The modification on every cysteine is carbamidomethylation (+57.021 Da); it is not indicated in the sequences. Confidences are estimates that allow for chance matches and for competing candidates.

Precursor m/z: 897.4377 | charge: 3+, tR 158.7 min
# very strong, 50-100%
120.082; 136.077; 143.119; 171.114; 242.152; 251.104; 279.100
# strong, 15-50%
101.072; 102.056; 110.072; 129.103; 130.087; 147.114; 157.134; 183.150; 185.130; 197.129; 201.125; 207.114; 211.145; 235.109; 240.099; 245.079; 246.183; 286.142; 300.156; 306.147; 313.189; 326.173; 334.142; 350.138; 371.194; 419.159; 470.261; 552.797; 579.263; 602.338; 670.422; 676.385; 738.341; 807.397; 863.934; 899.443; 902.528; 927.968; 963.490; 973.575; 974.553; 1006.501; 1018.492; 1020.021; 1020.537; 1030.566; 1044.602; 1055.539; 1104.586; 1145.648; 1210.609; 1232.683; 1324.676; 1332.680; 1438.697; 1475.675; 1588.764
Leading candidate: GIDEQLADFIIGYSDVKEETEYR (60%)
Marked peaks: 101.072 = imm(Q), 102.056 = imm(E), 120.082 = imm(F), 136.077 = imm(Y), 143.119 = a2, 171.114 = b2, 286.142 = b3, 300.156 = internal-LAD, 313.189 = internal-QLA, 334.142 = internal-ADF, 371.194 = internal-EQL, 738.341 = y12(2+), 1475.675 = y12, 1588.764 = y13

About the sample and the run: Taxon: Candida albicans. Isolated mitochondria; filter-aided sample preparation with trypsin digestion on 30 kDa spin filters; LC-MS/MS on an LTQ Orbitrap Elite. Sample conditions: material: isolated mitochondria; extract: FASP trypsin digest. Digestion protease: trypsin. Spectra were acquired by HCD fragmentation; the instrument was LTQ Orbitrap Elite.